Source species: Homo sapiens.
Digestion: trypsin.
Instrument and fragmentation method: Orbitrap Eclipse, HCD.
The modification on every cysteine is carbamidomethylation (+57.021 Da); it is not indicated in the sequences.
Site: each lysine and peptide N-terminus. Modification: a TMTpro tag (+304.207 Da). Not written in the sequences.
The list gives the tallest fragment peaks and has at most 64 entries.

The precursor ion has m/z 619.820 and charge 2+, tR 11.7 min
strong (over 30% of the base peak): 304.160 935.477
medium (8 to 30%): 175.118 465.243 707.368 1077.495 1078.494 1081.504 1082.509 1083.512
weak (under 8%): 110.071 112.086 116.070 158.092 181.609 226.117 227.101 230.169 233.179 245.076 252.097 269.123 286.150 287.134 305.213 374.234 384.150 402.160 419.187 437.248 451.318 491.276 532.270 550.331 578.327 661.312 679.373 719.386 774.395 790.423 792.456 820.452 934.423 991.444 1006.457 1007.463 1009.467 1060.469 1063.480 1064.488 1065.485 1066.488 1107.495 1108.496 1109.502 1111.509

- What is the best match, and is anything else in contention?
  CIELDER
Confidence: confident

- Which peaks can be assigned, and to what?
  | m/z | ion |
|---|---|
| 175.118 | y(1) |
| 304.160 | y(2) |
| 419.187 | y(3) |
| 532.270 | y(4) |
| 661.312 | y(5) |
| 774.395 | y(6) |
| 465.243 | b(1) |
| 578.327 | b(2) |
| 707.368 | b(3) |
| 820.452 | b(4) |
| 935.477 | b(5) |
| 158.092 | y(1)-NH3 |
| 286.150 | y(2)-H2O |
| 287.134 | y(2)-NH3 |
| 402.160 | y(3)-NH3 |
| 437.248 | a(1) |
| 550.331 | a(2) |
| 679.373 | a(3) |
| 792.456 | a(4) |
| 245.076 | internal DE |
| 112.086 | immonium R-NH3 |
| 305.213 | cleaved tag |

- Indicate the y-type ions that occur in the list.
  y1, y2, y3, y4, y5 and y6.

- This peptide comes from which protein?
  COP9 signalosome complex subunit 3 (COPS3, Q9UNS2), residues 383 to 389.

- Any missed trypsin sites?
  Zero missed sites.

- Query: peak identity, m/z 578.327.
  The peak at m/z 578.327 is the ion b(2), which here means the first 2 residues (CI), charge 1+.